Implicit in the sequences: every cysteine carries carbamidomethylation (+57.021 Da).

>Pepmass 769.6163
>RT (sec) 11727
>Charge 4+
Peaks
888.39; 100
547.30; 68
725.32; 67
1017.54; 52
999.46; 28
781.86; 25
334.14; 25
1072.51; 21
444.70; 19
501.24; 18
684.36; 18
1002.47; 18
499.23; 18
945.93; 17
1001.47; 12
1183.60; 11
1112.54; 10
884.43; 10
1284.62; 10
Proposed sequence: HFVDPEYLALDNVDYTALDAEHPGFAR
Estimated probability: 0.99
Precursor mass error: -1.6 ppm
Share of listed intensity explained: 86%
Backbone bonds with an ion: 14 of 26
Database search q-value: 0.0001
Protein: Sulphite reductase hemoprotein, beta subunit (cysI, Q88KB9)
Protein positions: 292-318
Protein's organism: Pseudomonas putida
Observed mass: 3074.436 Da
Matched peaks:
y(5): 547.30
y(6) +H: 684.36
y(8) +AE: 884.43
y(9) +D: 999.46
y(10) +L: 1112.54
y(11) +A: 1183.60
y(12) +T: 1284.62
y(14)++ +DY: 781.86
y(17)++ +DNV: 945.93
y(18)++ +L: 1002.47
b(4): 499.23
b(6) +PE: 725.32
b(7) +Y: 888.39
b(7)++: 444.70
b(8) +L: 1001.47
b(8)++: 501.24
b(9) +A: 1072.51

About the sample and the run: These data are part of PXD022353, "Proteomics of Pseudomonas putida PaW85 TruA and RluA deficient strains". The biological material was derived from Pseudomonas putida KT2440. Conditions of this sample: strain: PaW85 (KT2440 isogenic); material: whole cells; genotype: truA deletion; medium: M9 glucose + casamino acids; time: mid-log phase. The protease here was trypsin. What were the spectra measured on? LTQ Orbitrap XL.